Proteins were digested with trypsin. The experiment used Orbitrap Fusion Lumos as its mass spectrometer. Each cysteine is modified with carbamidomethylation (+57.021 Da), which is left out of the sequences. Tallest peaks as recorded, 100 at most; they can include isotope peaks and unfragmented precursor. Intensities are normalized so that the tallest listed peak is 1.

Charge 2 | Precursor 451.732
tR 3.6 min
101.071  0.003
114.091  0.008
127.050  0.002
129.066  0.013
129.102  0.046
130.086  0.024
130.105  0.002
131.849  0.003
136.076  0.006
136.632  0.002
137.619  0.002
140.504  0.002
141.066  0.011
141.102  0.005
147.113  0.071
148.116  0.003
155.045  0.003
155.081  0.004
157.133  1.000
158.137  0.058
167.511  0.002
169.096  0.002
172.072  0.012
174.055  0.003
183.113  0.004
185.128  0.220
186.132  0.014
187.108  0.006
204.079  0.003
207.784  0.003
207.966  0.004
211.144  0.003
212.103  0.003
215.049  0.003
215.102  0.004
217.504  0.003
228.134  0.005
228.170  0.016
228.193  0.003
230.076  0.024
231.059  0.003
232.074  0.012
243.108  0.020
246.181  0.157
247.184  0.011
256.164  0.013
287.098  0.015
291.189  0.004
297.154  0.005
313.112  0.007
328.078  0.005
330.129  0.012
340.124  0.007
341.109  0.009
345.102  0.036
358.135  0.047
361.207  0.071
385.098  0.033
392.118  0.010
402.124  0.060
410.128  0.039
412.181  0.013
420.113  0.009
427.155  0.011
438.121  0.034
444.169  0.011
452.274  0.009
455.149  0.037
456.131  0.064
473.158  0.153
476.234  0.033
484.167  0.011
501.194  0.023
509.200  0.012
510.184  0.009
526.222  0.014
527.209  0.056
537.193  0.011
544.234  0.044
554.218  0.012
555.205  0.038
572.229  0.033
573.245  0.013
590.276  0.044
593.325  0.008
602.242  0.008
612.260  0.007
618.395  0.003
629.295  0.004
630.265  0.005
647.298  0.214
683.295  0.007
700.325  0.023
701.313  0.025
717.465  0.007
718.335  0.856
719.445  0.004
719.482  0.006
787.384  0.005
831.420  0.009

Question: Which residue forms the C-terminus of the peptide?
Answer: Lysine (K)

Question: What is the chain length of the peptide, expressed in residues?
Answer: A total of 9 residues.

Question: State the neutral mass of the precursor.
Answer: 901.449 Da, the result of (m/z minus 1.00728) times 2.

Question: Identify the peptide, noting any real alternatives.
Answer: AIAGNDDVK
Est. probability: 0.99

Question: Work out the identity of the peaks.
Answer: 157.133 (a2), 718.335 (y7), 185.128 (b2), 647.298 (y6), 246.181 (y2), 361.207 (y3), 147.113 (y1), 402.124 (int GNDD), 158.137 (a2 iso1), 358.135 (int AGND), 129.102 (y1-H2O), 590.276 (y5), 345.102 (int NDD), 476.234 (y4), 701.313 (y7-NH3), 130.086 (y1-NH3), 230.076 (int ND), 700.325 (y7-H2O), 243.108 (int AGN), 228.170 (a3), 287.098 (int GND), 186.132 (b2 iso1), 573.245 (y5-NH3), 256.164 (b3), 129.066 (int AG), 330.129 (int DDV), 172.072 (int GN), 444.169 (int NDDV), 247.184 (y2 iso1), 831.420 (y8), 187.108 (int DV-CO), 630.265 (y6-NH3), 215.102 (int DV), 101.071 (int AG-CO), 148.116 (y1 iso1), 231.059 (int DD), 130.105 (y1-H2O iso1)

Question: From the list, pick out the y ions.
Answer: y1, y2, y3, y4, y5, y6, y7 and y8.

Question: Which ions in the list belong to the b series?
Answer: b2 and b3.

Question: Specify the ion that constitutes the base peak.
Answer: The peak at m/z 157.133 is a2: the first 2 residues (AI), charge 1+, minus CO.